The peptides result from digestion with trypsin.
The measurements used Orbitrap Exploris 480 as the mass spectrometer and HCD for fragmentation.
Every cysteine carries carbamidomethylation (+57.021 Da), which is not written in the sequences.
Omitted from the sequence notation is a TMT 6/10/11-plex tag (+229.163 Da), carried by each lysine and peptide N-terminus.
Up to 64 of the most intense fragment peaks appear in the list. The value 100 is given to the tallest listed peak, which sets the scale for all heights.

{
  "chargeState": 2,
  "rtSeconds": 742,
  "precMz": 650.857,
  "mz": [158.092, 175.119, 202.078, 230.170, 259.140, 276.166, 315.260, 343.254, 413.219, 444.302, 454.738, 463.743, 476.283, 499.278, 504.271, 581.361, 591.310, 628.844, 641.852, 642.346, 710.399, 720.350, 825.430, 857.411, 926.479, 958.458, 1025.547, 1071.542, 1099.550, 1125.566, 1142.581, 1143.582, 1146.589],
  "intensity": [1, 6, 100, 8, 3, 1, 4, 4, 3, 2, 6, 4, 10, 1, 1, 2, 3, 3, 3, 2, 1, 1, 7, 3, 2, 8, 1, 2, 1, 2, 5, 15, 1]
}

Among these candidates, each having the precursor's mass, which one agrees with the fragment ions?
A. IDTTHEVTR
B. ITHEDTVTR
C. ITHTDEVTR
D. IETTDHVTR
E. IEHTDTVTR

Option: B; peptide: ITHEDTVTR. Number of matched b and y ions: 8 for A, 16 for B, 12 for C, 7 for D and 12 for E.

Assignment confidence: 0.99
Peak annotations: 158.09 y1-NH3+, 175.12 y1+, 230.17 cleaved tag, 259.14 y2-NH3+, 276.17 y2+, 315.26 a1+, 343.25 b1+, 413.22 b5++, 444.30 b2+, 454.74 b6-H2O++, 463.74 b6++, 476.28 y4+, 504.27 b7-H2O++, 581.36 b3+, 591.31 y5+, 641.85 precursor-H2O++, 642.35 precursor-NH3++, 710.40 b4+, 720.35 y6+, 825.43 b5+, 857.41 y7+, 926.48 b6+, 958.46 y8+, 1025.55 b7+